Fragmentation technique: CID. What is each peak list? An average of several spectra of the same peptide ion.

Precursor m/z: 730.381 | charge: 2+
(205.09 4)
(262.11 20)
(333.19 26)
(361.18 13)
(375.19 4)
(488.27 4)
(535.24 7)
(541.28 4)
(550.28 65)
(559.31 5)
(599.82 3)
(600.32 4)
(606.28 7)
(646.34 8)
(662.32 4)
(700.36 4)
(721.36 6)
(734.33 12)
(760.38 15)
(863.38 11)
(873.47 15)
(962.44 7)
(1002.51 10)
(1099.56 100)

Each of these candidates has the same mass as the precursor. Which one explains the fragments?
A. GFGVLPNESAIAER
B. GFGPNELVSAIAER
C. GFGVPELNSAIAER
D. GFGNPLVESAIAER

GFGVPELNSAIAER (C).

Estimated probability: 99%
Matched peaks: 205.09 b2 | 262.11 b3 | 333.19 a4 | 361.18 b4 | 375.19 y3 | 488.27 y4 | 541.28 y10-H2O++ | 550.28 y10++ | 559.31 y5 | 599.82 y11++ | 600.32 y11++ M+1 | 646.34 y6 | 700.36 b7 | 721.36 precursor-H2O++ | 760.38 y7 | 873.47 y8 | 1002.51 y9 | 1099.56 y10